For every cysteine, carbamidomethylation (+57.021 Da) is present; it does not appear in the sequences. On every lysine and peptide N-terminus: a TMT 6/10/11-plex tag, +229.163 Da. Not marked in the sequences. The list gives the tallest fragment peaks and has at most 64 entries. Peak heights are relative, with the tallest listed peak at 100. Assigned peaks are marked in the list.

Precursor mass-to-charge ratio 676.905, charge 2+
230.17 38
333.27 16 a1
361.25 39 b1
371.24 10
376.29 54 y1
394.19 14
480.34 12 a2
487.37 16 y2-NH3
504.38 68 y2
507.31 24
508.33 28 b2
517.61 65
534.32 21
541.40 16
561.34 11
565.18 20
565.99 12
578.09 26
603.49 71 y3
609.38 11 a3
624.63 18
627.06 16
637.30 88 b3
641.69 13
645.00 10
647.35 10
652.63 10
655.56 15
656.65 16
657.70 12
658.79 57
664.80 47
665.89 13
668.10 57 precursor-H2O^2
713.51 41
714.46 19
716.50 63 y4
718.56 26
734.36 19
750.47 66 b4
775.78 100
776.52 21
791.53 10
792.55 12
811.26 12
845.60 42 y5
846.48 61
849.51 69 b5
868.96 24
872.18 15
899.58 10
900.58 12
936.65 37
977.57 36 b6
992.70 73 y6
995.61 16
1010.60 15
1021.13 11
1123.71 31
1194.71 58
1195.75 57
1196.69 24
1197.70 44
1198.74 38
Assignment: MFELVQK [0.99]
Elemental formula: C57[13C]8H107N11[15N]2O15S | Monoisotopic mass: 1351.7939 Da | Explained intensity: 40% | Backbone bonds with an ion: 6 of 6 | Protein: Cysteine protease ATG4A (ATG4A, Q8WYN0) | Residues: 348-354 | Measured neutral mass: 1351.795 Da | Stretches of unproven order: none

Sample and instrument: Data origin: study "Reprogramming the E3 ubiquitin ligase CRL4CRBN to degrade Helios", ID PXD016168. The sample under study is from Homo sapiens. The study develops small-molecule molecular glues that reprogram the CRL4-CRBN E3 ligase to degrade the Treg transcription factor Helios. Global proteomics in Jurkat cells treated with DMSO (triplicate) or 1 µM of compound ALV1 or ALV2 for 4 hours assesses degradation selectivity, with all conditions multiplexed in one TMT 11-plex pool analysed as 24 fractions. Digestion protease: trypsin. Peptides were fragmented with CID and the spectra were recorded on Orbitrap Fusion Lumos. The fragment scans are low resolution (about ±0.5 m/z).